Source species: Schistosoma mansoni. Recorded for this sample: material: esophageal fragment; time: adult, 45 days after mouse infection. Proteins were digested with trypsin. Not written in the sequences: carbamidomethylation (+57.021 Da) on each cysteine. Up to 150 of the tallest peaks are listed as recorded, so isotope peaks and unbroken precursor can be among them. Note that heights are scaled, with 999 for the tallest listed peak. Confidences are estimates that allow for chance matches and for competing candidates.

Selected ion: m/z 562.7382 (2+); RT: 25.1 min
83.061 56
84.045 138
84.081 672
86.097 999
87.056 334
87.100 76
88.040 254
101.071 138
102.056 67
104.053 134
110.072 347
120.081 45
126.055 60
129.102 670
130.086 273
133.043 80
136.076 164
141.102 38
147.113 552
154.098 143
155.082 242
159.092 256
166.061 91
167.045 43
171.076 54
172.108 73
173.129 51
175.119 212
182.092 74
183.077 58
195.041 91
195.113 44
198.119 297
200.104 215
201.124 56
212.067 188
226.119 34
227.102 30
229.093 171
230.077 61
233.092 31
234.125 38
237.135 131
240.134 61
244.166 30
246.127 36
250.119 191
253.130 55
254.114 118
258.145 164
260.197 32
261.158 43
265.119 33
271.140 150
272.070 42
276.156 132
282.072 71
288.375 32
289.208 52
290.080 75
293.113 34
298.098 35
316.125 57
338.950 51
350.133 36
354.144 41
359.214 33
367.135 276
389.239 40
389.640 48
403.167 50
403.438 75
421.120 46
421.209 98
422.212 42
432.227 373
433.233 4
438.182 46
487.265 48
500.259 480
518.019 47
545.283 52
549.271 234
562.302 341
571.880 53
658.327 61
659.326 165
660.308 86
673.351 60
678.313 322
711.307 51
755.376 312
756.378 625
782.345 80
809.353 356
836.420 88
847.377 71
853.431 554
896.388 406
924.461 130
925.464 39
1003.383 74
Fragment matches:
* 147.11 = y1
* 276.16 = y2
* 389.24 = y3
* 549.27 = y4
* 678.31 = y5
* 809.35 = y6
* 896.39 = y7
* 229.09 = b2
* 316.13 = b3
* 129.10 = y1-18
* 130.09 = y1-17
* 258.15 = y2-18
* 660.31 = y5-18
* 212.07 = b2-17
* 87.06 = a1
* 403.17 = int. ECI
* 421.12 = int. MEC
* 84.05 = imm E-18
* 84.08 = imm K-17
* 86.10 = imm L/I
* 102.06 = imm E
* 104.05 = imm M
* 133.04 = imm C(cam)
* 87.10 = imm L/I isotope
Peptide matches:
  NNSMECIEK, 0.99
PTMs: only the fixed ones
Chemical formula: C43H73N13O18S2
Monoisotopic mass: 1123.4638 Da
Mass error: -1.7 ppm
Bonds covered: 7 of 8
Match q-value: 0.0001
Protein's organism: Schistosoma mansoni
Stretches of unproven order: none
Another precursor seems to contribute: QAAPPPEPGMK (2+), giving b2 200.10, b3 271.14, y4 432.23, b6 562.30, y6 658.33, y7 755.38